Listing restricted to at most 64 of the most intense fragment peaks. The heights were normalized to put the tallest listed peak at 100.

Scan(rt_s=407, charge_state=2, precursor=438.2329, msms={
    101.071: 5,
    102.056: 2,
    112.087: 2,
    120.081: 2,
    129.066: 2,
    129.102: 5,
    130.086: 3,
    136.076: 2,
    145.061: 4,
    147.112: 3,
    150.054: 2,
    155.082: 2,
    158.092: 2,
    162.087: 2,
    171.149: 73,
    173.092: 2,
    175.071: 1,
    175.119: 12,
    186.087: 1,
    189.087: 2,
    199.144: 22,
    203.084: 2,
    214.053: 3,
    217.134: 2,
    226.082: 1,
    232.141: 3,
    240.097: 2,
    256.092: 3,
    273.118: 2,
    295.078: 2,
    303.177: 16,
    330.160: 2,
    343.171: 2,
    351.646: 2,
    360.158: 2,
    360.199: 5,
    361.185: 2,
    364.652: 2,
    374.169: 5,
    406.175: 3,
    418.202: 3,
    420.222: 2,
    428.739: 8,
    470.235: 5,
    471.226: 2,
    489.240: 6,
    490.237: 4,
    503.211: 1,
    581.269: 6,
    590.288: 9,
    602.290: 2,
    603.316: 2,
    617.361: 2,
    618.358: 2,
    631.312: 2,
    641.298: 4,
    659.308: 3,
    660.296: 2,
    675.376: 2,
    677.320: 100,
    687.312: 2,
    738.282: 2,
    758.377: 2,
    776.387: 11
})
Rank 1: VVSTENAR (very strong)
Modified residues: none
Molecular formula: C35H62N12O14
Theoretical neutral mass: 874.4508 Da
Mass error: +0.5 ppm
Explained intensity: 66%
Bond coverage: 6 of 7
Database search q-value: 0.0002
Order not fixed by the main ion series: N6-A7
Assigned peaks: 102.056 is imm E | 112.087 is imm R-NH3 | 158.092 is y1-NH3 | 171.149 is a2 | 175.119 is y1 | 186.087 is internal-NA | 189.087 is internal-ST | 199.144 is b2 | 330.160 is y6-H2O 2+ | 343.171 is y3-NH3 | 360.199 is y3 | 471.226 is y4-H2O | 489.240 is y4 | 590.288 is y5 | 659.308 is y6-H2O | 660.296 is y6-NH3 | 677.320 is y6 | 758.377 is y7-H2O | 776.387 is y7

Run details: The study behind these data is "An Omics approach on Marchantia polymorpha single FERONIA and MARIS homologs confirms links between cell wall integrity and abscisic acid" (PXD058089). Sample organism: Marchantia polymorpha. The sample: run type: fraction series; material: thallus with rhizoids; pooled conditions: Tak-1, Tak-2, Mpfer-1, Mpmri-1; extract: strong cation exchange fractionation; fraction: SCX fraction 5. Digested with trypsin. Tandem mass spectra were obtained on Q Exactive Plus by means of HCD fragmentation.